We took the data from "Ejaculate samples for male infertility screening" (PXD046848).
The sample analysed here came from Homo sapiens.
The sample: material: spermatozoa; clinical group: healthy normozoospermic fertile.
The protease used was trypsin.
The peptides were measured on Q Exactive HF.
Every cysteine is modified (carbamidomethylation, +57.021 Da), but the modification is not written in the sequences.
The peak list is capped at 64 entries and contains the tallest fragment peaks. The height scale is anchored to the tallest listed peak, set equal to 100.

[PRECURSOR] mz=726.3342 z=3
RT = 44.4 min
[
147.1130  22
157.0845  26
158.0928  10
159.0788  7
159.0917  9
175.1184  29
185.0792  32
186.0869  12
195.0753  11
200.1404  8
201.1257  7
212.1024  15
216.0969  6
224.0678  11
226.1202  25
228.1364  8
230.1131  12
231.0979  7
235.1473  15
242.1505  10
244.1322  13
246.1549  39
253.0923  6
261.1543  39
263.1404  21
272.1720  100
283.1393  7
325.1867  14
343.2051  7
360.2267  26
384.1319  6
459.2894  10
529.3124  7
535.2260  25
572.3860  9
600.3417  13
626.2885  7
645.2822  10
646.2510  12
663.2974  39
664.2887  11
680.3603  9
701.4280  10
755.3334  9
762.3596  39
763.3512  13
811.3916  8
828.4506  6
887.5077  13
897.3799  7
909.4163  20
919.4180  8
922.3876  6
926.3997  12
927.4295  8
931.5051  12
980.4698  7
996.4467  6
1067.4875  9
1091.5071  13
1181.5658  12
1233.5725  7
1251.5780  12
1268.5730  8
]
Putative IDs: no peptide assigned